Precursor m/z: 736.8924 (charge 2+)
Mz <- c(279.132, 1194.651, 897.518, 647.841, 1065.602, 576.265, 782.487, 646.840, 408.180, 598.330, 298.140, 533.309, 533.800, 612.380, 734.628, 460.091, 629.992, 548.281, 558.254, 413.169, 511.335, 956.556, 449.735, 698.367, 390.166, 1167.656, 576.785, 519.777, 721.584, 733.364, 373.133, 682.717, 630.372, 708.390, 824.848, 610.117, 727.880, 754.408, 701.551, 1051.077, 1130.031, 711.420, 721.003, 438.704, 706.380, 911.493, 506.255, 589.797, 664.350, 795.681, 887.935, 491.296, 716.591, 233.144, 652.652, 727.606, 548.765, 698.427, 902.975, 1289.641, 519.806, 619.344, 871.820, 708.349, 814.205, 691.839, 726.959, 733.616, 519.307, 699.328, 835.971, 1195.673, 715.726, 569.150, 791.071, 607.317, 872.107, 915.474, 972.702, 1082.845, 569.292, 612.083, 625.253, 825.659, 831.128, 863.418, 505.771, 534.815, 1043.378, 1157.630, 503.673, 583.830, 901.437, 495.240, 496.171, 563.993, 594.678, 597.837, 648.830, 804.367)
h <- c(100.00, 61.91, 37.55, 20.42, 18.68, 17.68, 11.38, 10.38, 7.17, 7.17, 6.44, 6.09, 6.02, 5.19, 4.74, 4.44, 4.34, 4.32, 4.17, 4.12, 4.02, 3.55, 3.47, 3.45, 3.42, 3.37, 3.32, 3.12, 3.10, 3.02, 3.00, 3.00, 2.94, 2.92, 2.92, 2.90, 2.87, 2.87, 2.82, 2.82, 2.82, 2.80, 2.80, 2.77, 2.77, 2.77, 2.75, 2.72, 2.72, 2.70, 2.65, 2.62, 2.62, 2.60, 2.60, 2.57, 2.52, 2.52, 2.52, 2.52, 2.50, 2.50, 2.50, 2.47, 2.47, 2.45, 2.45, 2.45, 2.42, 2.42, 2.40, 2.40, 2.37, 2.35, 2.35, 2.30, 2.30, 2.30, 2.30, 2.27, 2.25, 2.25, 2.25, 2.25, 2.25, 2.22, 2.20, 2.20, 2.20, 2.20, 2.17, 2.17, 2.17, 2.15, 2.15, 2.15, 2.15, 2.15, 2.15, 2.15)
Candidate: AIGRITGLDPAEPY (0.99)
Modified residues: none
Elemental formula: C66H105N17O21
Mass error: +2.1 ppm
Matched intensity: 54%
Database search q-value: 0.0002
Organism: Mus musculus
Neutral mass: 1471.770 Da
Order not fixed by the main ion series: A1-I5, P10-A11, P13-Y14
Peak assignments: y_2 279.132, int PAE 298.140, y_3-H2O 390.166, y_3 408.180, int DPAE 413.169, b_5 511.335, b_11++ 533.309, y_5-H2O 558.254, y_5 576.265, b_12++ 597.837, y_11-H2O++ 607.317, b_6 612.380, precursor-H2O++ 727.880, b_8 782.487, y_7 804.367, b_9 897.518, b_11 1065.602, b_12 1194.651

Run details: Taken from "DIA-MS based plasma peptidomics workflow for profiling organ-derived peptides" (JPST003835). The sample was obtained from Mus musculus. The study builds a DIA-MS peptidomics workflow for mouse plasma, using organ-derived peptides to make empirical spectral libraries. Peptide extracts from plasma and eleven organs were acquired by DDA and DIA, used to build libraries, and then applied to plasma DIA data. Sample conditions: material: pancreas; extract: endogenous peptide extract. Enzyme: none (no digestion step). Data were collected on timsTOF HT.